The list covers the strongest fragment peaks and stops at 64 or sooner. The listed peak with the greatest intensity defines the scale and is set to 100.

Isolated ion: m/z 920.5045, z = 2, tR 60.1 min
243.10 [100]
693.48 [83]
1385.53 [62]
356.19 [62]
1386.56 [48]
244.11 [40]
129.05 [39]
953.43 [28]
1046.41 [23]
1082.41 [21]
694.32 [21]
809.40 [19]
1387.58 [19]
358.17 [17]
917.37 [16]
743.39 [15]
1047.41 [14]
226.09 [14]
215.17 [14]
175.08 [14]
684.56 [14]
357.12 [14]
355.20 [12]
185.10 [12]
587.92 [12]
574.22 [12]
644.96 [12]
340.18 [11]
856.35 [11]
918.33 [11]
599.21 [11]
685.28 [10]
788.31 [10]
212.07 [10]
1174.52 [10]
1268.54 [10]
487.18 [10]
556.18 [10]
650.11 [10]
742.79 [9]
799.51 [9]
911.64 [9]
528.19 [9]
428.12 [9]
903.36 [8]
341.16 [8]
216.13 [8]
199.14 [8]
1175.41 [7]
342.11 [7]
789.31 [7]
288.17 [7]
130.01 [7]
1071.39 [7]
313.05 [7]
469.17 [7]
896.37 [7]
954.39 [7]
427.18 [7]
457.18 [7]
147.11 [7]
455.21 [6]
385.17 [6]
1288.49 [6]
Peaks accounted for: {"y1": 175.08, "y2": 288.17, "y6": 788.31, "y7": 917.37, "y8": 1046.41, "y9": 1174.52, "y9^2+": 587.92, "y10": 1288.49, "y10^2+": 644.96, "y11": 1385.53, "y11^2+": 693.48, "y12^2+": 742.79, "y13^2+": 799.51, "b2": 243.10, "b3": 356.19, "b4": 455.21, "b2-NH3": 226.09, "a2": 215.17, "a4": 427.18, "p-H2O^2+": 911.64, "b3 13C": 357.12, "y7 13C": 918.33, "y8 13C": 1047.41, "y9 13C": 1175.41, "y11 13C": 1386.56}
Interpretation: IEIVPNKEENC(+57.02)LIIR
Probability: 0.99
Alternatives: none close
Chemical formula: C80H138N22O25S
Monoisotopic mass: 1838.9924 Da
Intensity explained: 54%
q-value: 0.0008
Protein: Histidine kinase/HSP90-like ATPase domain-containing protein (A0A913WZW4)
Residues: 77-91
Species: Exaiptasia diaphana
Precursor neutral mass: 1838.994 Da

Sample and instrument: The sample material stems from Exaiptasia diaphana. The sample: material: host tissue fraction (symbionts removed). Digestion enzyme: trypsin. Fragmentation was carried out by HCD, with Orbitrap Fusion Lumos as the instrument. Fragments were measured at unit resolution, so match them within 0.5 m/z.